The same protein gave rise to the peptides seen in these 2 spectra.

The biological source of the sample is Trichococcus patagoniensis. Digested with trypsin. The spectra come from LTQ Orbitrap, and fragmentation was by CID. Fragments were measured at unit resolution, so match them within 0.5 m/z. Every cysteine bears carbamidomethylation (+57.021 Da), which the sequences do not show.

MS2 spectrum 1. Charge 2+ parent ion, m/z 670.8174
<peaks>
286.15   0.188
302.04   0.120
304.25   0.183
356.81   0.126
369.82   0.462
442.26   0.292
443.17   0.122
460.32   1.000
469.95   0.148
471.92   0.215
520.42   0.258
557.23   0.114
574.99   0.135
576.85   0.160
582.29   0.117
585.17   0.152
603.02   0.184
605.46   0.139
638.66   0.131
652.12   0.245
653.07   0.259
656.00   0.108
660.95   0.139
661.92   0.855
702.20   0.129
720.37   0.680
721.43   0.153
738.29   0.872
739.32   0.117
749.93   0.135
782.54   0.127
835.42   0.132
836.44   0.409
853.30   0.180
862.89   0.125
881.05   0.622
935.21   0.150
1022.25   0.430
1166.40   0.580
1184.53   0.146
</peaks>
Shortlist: {"MGISVDYDRER": "99%"}
What each peak is: y2-H2O at 286.15 | b3 at 302.04 | y2 at 304.25 | y5²⁺ at 369.82 | y3-H2O at 442.26 | y3 at 460.32 | y8²⁺ at 520.42 | y4-H2O at 557.23 | y9²⁺ at 576.85 | b6-H2O at 585.17 | b6 at 603.02 | y10²⁺ at 605.46 | precursor-H2O²⁺ at 661.92 | y5 at 738.29 | y5 isotope at 739.32 | y6 at 853.30 | b10 at 1166.40

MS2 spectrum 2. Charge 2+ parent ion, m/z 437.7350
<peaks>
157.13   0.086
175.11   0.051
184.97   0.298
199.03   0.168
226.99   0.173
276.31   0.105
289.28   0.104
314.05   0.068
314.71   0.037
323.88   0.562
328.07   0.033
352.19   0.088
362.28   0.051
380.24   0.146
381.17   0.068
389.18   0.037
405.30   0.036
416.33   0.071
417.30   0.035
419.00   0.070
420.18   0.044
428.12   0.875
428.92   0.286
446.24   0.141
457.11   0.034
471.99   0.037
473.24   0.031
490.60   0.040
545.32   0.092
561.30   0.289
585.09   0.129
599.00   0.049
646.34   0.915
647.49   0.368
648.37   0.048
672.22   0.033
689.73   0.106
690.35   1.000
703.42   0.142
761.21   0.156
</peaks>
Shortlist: {"LAEDGLTR": "99%"}
What each peak is: a2 or y1-H2O at 157.13 | y1 at 175.11 | b2 at 184.97 | y2 at 276.31 | b3 at 314.05 | y3 at 389.18 | y4 at 446.24 | y5 at 561.30 | y6 at 690.35 | y7 at 761.21

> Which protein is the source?
Valine--tRNA ligase (valS, A0A2T5IR62).

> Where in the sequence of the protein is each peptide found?
LAEDGLTR (100-107), MGISVDYDRER (137-147).

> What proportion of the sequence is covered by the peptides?
2% of the protein: 19 of 882 residues.